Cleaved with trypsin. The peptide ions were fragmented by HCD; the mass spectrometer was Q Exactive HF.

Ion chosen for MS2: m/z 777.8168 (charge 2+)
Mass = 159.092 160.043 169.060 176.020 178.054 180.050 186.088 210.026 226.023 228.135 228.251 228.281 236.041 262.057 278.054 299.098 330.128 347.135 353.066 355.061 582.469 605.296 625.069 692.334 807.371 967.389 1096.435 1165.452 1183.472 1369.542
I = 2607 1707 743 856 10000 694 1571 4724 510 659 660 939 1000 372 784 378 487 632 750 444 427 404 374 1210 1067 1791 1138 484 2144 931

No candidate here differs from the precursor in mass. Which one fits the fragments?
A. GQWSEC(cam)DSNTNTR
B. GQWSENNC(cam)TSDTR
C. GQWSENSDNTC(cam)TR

Option A: GQWSEC(cam)DSNTNTR.

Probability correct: 99%
Peak annotations: 605.296 -> y5, 692.334 -> y6 +S, 807.371 -> y7 +D, 967.389 -> y8 +C(cam), 1096.435 -> y9 +E, 1183.472 -> y10 +S, 1369.542 -> y11 +W, 186.088 -> b2 +GQ, 1165.452 -> y10-H2O, 169.060 -> b2-NH3, 159.092 -> Imm-W